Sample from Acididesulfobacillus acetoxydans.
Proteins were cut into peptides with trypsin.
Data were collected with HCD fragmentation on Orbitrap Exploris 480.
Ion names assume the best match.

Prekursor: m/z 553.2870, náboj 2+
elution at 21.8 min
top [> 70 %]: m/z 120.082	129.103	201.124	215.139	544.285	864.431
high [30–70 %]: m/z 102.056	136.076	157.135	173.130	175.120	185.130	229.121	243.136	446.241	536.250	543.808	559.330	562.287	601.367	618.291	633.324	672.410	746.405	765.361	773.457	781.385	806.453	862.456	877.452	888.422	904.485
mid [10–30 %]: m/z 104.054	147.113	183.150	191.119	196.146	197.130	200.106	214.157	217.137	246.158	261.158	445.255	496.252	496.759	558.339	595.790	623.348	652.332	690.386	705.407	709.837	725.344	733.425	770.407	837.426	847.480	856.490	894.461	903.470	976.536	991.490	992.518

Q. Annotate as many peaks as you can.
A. 147.11 -> y(1) +K; 261.16 -> y(3) +GG; 562.29 -> y(6) +AET; 633.32 -> y(7) +A; 746.41 -> y(8) +L; 877.45 -> y(9) +M; 229.12 -> b(2) +DL; 544.29 -> b(5) +MLA; 129.10 -> y(1)-H2O; 201.12 -> a(2); 102.06 -> imm. E; 104.05 -> imm. M

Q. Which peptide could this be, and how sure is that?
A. DLMLAAETGGK
Estimated confidence: 99%

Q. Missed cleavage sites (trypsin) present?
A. Missed cleavages: none.

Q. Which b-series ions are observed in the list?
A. b2 and b5.